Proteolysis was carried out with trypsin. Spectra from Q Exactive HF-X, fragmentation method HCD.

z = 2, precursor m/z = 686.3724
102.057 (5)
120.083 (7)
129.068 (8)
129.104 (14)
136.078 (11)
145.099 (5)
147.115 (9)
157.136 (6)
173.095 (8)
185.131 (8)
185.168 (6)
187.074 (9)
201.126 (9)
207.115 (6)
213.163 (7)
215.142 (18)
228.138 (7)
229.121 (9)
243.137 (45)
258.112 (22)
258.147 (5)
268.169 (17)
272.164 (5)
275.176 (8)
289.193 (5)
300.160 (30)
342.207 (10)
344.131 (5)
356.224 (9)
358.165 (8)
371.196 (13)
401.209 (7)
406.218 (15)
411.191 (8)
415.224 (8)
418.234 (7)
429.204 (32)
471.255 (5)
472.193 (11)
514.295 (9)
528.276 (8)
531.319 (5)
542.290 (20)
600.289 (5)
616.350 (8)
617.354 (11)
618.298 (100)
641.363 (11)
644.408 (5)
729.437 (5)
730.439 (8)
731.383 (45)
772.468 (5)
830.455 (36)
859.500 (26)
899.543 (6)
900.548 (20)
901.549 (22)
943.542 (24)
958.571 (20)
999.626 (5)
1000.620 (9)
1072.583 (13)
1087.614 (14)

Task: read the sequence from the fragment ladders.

Taking the precursor at m/z 686.3724 with its charge of 2+, we get a neutral mass of 1370.730 Da.

The y ladder begins at 19.018 (water plus a proton) and is read from the C-terminus:
y1 147.115: +128.097 = K
y2 275.176: +128.061 = Q
y3 406.218: +131.042 = M
y5 618.298: +212.080 = tentatively D + P, order unknown
y6 731.383: +113.085 = L/I
y7 830.455: +99.072 = V
y8 943.542: +113.087 = L/I
y9 1072.583: +129.041 = E
Gap between the last y ion and the whole peptide (MH+): 299.15 = tentatively L/I + W, order unknown

The b series is read from the N-terminus and starts from a proton (1.007):
b 187.074: +186.067 = tentatively W, or A + D, or E + G, order unknown
b 300.160: +113.086 = L/I
b 429.204: +129.044 = E
b 542.290: +113.086 = L/I
b 641.363: +99.073 = V

From these steps alone: <gap 186.067>LELVL<gap 212.080>MQK. L is written for L/I.

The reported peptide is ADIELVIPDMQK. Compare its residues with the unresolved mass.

Gap 186.067 -> AD (186.064)
Gap 212.080 -> PD (212.080)
Whole peptide: calculated 1370.712 Da, measured 1370.730.

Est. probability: 99%
Assigned peaks:
147.115 y1+
275.176 y2+
406.218 y3+
618.298 y5+
731.383 y6+
830.455 y7+
943.542 y8+
1072.583 y9+
187.074 b2+
300.160 b3+
429.204 b4+
542.290 b5+
641.363 b6+
129.104 y1-H2O+
258.147 y2-NH3+
600.289 y5-H2O+
411.191 b4-H2O+
272.164 a3+
401.209 a4+
514.295 a5+
185.168 internal-LV-CO
201.126 internal-DI-CO
213.163 internal-LV
215.142 internal-IE-CO
229.121 internal-DI
243.137 internal-IE
342.207 internal-ELV
344.131 internal-PDM
356.224 internal-IEL
358.165 internal-DIE
471.255 internal-DIEL
472.193 internal-PDMQ
102.057 E immonium
Another precursor seems to contribute: AGELVGLIGLNGAGK, charge 2, m/z 684.91; its peaks: b2+ 129.068, b3+ 258.112, b4+ 371.196, y7+ 616.350, y8+ 729.437, y10+ 899.543